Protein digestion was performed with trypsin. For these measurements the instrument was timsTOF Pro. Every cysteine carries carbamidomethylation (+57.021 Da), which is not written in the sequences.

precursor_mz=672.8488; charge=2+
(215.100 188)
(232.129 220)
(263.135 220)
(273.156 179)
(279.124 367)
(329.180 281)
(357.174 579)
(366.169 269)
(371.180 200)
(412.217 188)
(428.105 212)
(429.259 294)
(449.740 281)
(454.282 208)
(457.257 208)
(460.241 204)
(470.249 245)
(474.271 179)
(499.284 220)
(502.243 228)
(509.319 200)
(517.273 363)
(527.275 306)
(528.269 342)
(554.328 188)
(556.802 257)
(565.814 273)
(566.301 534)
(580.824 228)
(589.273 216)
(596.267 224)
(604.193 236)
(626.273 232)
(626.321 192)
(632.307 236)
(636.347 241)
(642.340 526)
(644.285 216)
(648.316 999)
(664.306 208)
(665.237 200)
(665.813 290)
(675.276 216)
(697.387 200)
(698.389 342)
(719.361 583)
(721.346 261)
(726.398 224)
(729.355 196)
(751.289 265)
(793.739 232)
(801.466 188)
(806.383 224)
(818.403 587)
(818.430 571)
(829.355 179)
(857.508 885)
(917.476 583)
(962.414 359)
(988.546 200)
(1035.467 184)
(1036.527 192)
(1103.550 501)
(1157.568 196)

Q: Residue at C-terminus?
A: It is arginine (R).

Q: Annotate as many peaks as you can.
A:
517.273 → y5
648.316 → y6
719.361 → y7
818.430 → y8
917.476 → y9
1103.550 → y11
357.174 → b4
527.275 → b6
697.387 → b8
329.180 → a4
499.284 → a6

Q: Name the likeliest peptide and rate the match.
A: AAVDAVVAMGVADR
Certainty: 0.99
Next best: none found